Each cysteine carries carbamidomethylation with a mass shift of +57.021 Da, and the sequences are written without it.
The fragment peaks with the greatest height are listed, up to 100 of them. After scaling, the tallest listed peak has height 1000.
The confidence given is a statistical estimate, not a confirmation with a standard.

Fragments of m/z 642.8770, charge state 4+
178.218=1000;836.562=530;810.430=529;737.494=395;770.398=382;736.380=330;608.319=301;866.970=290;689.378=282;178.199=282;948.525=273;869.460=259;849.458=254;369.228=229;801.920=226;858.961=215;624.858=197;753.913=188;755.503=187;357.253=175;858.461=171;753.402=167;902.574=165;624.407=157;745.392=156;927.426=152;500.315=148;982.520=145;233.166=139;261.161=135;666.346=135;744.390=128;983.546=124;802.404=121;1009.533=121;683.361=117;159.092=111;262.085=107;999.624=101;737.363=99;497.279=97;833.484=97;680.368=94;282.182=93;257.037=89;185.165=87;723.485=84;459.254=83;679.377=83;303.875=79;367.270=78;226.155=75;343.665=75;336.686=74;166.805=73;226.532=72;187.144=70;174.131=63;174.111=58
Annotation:
* 608.319 = y5
* 736.380 = y6
* 849.458 = y7
* 948.525 = y8
* 624.858 = y11++
* 689.378 = y12++
* 753.402 = y13++
* 810.430 = y14++
* 866.970 = y15++
* 624.407 = b6
* 737.494 = b7
* 836.562 = b8
* 680.368 = y12-H2O++
* 801.920 = y14-NH3++
* 858.461 = y15-NH3++
* 187.144 = a2
* 226.155 = internal-KP
* 282.182 = internal-PAL
* 858.961 = y15-NH3++ M+1
Best match: ITKPALLVLNQETAKVIQSAFQR (99%)
Modifications: none
Calculated monoisotopic mass: 2567.4799 Da
Precursor error: -0.4 ppm
Share of listed intensity explained: 43%
Residues whose order the peaks leave open: I1-L6, T13-K15, S19-R23
Likely also present: FLATTPNSLLVSWQPPR (3+, m/z 643.02): b2 261.161, y3 369.228, y5 683.361, b7 745.392, y6 770.398, y7 869.460

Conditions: The biological source of the sample is Macaca mulatta. Experimental condition: material: depleted plasma; health: cortical injury of primary motor cortex; time: 14 days after injury (before second infusion). Protease: trypsin. The measurements used Orbitrap Fusion Lumos as the mass spectrometer and HCD for fragmentation.